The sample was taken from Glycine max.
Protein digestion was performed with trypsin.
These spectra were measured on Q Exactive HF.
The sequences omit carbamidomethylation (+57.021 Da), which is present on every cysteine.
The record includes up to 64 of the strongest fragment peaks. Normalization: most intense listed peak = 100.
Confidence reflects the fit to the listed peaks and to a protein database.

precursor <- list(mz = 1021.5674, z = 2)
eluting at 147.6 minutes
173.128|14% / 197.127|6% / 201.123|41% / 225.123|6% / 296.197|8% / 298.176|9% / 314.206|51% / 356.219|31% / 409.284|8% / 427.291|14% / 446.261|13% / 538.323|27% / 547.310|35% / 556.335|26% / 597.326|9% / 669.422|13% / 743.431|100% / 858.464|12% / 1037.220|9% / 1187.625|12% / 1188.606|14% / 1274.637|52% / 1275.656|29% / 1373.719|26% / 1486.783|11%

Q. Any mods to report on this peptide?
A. No reportable modification.

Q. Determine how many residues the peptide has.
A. A total of 19 residues.

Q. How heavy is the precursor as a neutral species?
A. A neutral mass of 2041.120 Da follows from (m/z − 1.00728) × 2.

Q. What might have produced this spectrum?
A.
* SLLLELVSSELDPVTGLEK 99%

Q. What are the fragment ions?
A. 446.261 = y4; 547.310 = y5; 743.431 = y7; 858.464 = y8; 1187.625 = y11; 1274.637 = y12; 1373.719 = y13; 1486.783 = y14; 201.123 = b2; 314.206 = b3; 427.291 = b4; 556.335 = b5; 669.422 = b6; 296.197 = b3-18; 409.284 = b4-18; 538.323 = b5-18; 173.128 = a2; 197.127 = int(PV); 298.176 = int(PVT); 356.219 = int(LLE); 597.326 = int(PVTGLE)

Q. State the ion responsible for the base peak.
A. m/z: 743.431 | Ion: y7 | Description: the last 7 residues (PVTGLEK), charge 1+

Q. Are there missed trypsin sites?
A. Zero.